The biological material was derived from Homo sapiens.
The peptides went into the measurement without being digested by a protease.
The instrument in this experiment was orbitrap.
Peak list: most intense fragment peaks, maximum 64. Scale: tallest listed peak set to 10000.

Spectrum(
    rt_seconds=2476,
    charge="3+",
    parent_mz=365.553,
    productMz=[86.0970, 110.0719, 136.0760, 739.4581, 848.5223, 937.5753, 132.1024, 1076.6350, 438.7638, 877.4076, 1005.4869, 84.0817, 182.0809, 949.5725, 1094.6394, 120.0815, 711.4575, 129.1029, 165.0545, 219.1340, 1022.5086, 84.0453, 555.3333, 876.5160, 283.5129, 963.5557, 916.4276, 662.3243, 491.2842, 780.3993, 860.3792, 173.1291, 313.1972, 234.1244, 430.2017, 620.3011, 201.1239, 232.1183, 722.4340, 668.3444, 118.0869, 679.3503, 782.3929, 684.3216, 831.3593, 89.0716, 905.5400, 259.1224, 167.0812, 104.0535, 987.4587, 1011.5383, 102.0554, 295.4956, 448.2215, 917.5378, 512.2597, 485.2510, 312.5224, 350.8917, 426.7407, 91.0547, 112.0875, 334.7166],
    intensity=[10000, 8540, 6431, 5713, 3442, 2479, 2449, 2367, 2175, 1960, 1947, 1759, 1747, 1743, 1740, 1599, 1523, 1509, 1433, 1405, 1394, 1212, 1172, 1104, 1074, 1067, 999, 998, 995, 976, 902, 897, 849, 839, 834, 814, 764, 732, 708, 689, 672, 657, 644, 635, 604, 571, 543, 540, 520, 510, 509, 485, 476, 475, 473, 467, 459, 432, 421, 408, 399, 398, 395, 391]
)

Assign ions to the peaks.
84.0453	imm. E-H2O
86.0970	imm. L/I
102.0554	imm. E
110.0719	imm. H
112.0875	imm. R-NH3
132.1024	y1
201.1239	y2-H2O
219.1340	y2
334.7166	b5 2+
438.7638	b7 2+
555.3333	b4
722.4340	b6-NH3
739.4581	b6
848.5223	a7
876.5160	b7
963.5557	b8
1094.6394	parent

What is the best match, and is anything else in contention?
#1 RRIEIAHSL (confidence 99%)

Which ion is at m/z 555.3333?
The identity of the m/z 555.3333 peak is b4: the first 4 residues (RRIE), charge 1+.

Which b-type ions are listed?
b4, b5, b6, b7 and b8.

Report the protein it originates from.
Homeobox protein Hox-C4 (HOXC4, P09017), residues 185 to 193.

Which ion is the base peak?
m/z 86.0970, ion imm. L/I, the immonium ion of leucine or isoleucine.